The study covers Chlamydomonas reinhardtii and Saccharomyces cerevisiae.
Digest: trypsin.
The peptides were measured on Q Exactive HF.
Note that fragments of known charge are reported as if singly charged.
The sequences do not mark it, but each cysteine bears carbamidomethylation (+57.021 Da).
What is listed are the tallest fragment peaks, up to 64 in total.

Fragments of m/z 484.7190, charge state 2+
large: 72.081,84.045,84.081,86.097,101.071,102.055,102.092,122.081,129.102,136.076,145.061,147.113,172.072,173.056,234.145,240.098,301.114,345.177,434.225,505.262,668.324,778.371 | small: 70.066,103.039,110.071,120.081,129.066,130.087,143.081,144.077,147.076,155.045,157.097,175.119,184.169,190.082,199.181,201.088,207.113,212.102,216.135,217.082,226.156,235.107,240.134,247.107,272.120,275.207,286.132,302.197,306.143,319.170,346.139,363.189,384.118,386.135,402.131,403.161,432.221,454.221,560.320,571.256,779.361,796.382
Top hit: [Carbamyl]-EQYAAESK
ID confidence: 0.90
Modifications: carbamylation on the N-terminus; Calculated monoisotopic mass: 967.4247 Da; Explained intensity: 66%; Cleavages seen: 7 of 7; Protein: Large ribosomal subunit protein uL18 (RPL5, P26321); Residues whose order the peaks leave open: none
Peak annotations: 84.045: immonium E-H2O; 84.081: immonium K-NH3; 101.071: immonium Q; 102.055: immonium E; 129.102: y1-H2O; 130.087: y1-NH3; 136.076: immonium Y; 143.081: internal AA; 145.061: a1; 147.113: y1; 173.056: b1; 201.088: internal AE; 207.113: internal YA-CO; 216.135: y2-H2O; 217.082: internal ES; 234.145: y2; 235.107: internal YA; 301.114: b2; 306.143: internal YAA; 345.177: y3-H2O; 363.189: y3; 434.225: y4; 505.262: y5; 668.324: y6; 778.371: y7-H2O; 779.361: y7-NH3; 796.382: y7